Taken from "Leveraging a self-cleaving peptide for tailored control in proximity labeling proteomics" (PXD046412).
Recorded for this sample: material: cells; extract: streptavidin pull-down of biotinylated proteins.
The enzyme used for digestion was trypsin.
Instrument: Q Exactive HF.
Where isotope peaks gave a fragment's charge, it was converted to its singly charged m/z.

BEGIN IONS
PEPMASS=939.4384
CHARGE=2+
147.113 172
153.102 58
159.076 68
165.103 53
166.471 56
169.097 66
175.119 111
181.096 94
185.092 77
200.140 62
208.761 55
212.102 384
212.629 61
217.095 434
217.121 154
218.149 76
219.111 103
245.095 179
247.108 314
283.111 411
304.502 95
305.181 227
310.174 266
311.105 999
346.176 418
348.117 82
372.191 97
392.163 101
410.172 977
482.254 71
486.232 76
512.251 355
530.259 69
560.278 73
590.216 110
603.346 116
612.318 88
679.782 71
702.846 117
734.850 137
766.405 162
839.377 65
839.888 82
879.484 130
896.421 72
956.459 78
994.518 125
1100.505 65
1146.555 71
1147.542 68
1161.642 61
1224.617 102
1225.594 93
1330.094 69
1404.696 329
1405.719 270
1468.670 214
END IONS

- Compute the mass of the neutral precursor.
  1876.862 Da. Working: subtract the proton mass 1.00728 from the m/z, then multiply by 2.

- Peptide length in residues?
  Residue count: 16.

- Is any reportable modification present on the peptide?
  Yes, oxidation on M1 and oxidation on M5.

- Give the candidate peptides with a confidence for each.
  #1 M[Oxidation]YVPM[Oxidation]TEDIYNAISAK (confidence 0.99)

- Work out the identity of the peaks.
  b(2)	311.105
b(3)	410.172
b(3)-CH4SO	346.176
a(2)	283.111
y(13)-CH4SO	1404.696
b(2)-CH4SO	247.108
y(3)	305.181
internal PM[Oxidation]	245.095
y(1)	147.113
y(7)	766.405
y(13)²⁺	734.850
y(8)	879.484
y(9)	994.518
y(6)	603.346
y(11)	1224.617
b(3)-H2O	392.163
y(2)	218.149
internal SA	159.076
y(2)-H2O	200.140

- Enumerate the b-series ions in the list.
  b2 and b3.

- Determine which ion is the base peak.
  The annotation at m/z 311.105 is b(2), which stands for the first 2 residues (MY), charge 1+.